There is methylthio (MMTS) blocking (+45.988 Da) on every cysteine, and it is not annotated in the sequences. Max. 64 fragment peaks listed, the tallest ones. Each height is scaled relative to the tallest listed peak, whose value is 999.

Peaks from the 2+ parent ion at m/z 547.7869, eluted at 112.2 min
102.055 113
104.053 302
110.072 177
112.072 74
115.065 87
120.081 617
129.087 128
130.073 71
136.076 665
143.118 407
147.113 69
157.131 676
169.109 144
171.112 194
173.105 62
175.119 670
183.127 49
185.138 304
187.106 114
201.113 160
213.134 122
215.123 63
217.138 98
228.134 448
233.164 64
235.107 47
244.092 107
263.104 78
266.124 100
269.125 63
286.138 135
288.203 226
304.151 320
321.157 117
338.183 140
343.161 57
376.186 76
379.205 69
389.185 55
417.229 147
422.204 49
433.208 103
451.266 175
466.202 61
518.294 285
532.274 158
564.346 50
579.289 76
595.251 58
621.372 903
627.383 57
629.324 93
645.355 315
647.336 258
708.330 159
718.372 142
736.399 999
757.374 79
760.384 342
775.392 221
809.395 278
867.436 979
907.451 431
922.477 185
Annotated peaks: 104.053 (M immonium), 136.076 (Y immonium), 175.119 (y1), 228.134 (b3), 286.138 (internal-DGL), 321.157 (y2-NH3), 338.183 (y2), 451.266 (y3), 564.346 (y4), 621.372 (y5), 736.399 (y6), 867.436 (y7)
Top hit: GGIMDGLLYR [99%]
Mods: none
Bond coverage: 7 of 9
Protein match: Cytochrome c oxidase subunit 7A2, mitochondrial (COX7A2, A0A8V0XIK8)
Protein's organism: Gallus gallus
Observed mass: 1093.559 Da

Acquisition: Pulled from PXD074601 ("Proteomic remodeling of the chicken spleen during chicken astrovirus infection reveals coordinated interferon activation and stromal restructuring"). The specimen is from Gallus gallus. Sample conditions: strain: specific-pathogen-free White Leghorn; material: spleen; time: 4 days post-infection. The enzyme used for digestion was trypsin. Acquisition instrument: Q Exactive.